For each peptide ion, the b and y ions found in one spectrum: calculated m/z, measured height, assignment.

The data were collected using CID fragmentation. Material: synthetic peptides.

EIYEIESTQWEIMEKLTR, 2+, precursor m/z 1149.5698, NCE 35
389.251 115 y_3+
406.197 53 b_3+
517.346 361 y_4+
535.240 150 b_4+
603.321 45 y_9++
646.388 243 y_5+
648.324 147 b_5+
667.350 35 y_10++
761.390 156 y_12++
777.367 511 b_6+
777.429 511 y_6+
825.911 103 y_13++
864.399 93 b_7+
882.453 262 y_14++
890.513 504 y_7+
946.975 186 y_15++
955.448 26 b_15++
965.446 61 b_8+
1011.990 12 b_16++
1019.555 601 y_8+
1028.506 545 y_16++
1062.514 109 b_17++
1085.048 96 y_17++
1093.505 142 b_9+
1205.635 702 y_9+
1279.584 96 b_10+
1333.693 514 y_10+
1408.627 71 b_11+
1434.741 426 y_11+
1521.711 999 b_12+
1521.773 999 y_12+
1650.816 737 y_13+
1652.751 35 b_13+
1763.900 129 y_14+
1781.794 25 b_14+
1892.942 56 y_15+
1909.889 29 b_15+

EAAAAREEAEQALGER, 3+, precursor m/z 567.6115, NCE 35
175.119 34 y_1+
181.095 1 y_3++
201.087 39 b_2+
237.637 15 y_4++
272.124 12 b_3+
273.156 13 y_5++
285.653 5 b_6++
304.162 75 y_2+
337.185 73 y_6++
343.161 32 b_4+
350.175 13 b_7++
361.183 999 y_3+
401.706 43 y_7++
414.696 31 b_8++
437.225 55 y_8++
450.215 17 b_9++
474.267 747 y_4+
501.746 16 y_9++
514.736 100 b_10++
545.304 477 y_5+
570.299 20 b_6+
578.765 72 b_11++
614.284 329 b_12++
644.318 164 y_11++
670.826 350 b_13++
673.363 294 y_6+
679.837 314 y_12++
699.336 45 b_14++
699.342 45 b_7+
715.355 135 y_13++
750.874 280 y_14++
763.858 33 b_15++
786.392 32 y_15++
802.405 79 y_7+
828.385 14 b_8+
873.442 42 y_8+
899.422 14 b_9+
1002.485 4 y_9+
1028.464 7 b_10+
1131.528 1 y_10+
1156.523 1 b_11+
1227.560 1 b_12+

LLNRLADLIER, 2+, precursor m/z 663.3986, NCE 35
227.175 12 b_2+
304.162 16 y_2+
323.182 1 y_5++
341.218 1 b_3+
341.224 1 b_6++
398.737 2 b_7++
415.243 1 y_7++
417.246 15 y_3+
455.279 15 b_8++
493.293 16 y_8++
497.319 38 b_4+
511.821 2 b_9++
530.330 933 y_4+
550.315 19 y_9++
576.343 23 b_10++
606.857 22 y_10++
610.404 18 b_5+
645.357 140 y_5+
681.441 21 b_6+
716.394 58 y_6+
796.468 999 b_7+
829.478 88 y_7+
909.552 57 b_8+
985.579 1 y_8+
1022.636 80 b_9+
1099.622 2 y_9+
1151.678 181 b_10+
1212.706 1 y_10+

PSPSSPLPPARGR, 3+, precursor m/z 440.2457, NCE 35
175.119 14 y_1+
185.092 137 b_2+
194.624 1 y_3++
230.143 3 y_4++
232.140 2 y_2+
278.669 1 y_5++
282.145 4 b_3+
327.196 27 y_6++
369.177 68 b_4+
383.738 14 y_7++
388.242 4 y_3+
432.264 134 y_8++
456.209 8 b_5+
459.279 4 y_4+
475.780 43 y_9++
519.296 52 y_10++
553.262 148 b_6+
556.331 6 y_5+
567.823 999 y_11++
572.809 12 b_12++
611.339 136 y_12++
653.384 11 y_6+
666.346 9 b_7+
763.398 1 b_8+
766.468 47 y_7+
931.488 1 b_10+
950.553 1 y_9+
1037.585 1 y_10+

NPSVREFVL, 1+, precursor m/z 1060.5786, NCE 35
299.135 3 b_3+
398.203 13 b_4+
507.281 9 y_4+
554.305 126 b_5+
663.382 70 y_5+
683.347 116 b_6+
762.451 85 y_6+
830.416 153 b_7+
849.483 380 y_7+
929.484 999 b_8+
946.536 161 y_8+

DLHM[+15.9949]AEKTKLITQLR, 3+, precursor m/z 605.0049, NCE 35
175.119 34 y_1+
229.118 20 b_2+
257.110 10 b_4++
259.158 14 y_4++
288.203 73 y_2+
357.150 20 b_6++
366.177 92 b_3+
372.242 16 y_6++
416.262 46 y_3+
421.197 68 b_7++
436.290 45 y_7++
486.814 102 y_8++
513.213 76 b_4+
517.309 282 y_4+
535.769 170 b_9++
550.861 113 y_9++
584.250 999 b_5+
592.311 441 b_10++
615.382 41 y_10++
630.393 381 y_5+
648.853 104 b_11++
650.901 152 y_11++
699.376 67 b_12++
713.292 126 b_6+
724.419 338 y_12++
743.477 398 y_6+
763.406 61 b_13++
792.948 138 y_13++
841.387 78 b_7+
849.490 29 y_14++
871.572 50 y_7+
942.435 24 b_8+
972.620 31 y_8+
1070.530 8 b_9+
1183.614 1 b_10+
1229.758 1 y_10+
1300.795 3 y_11+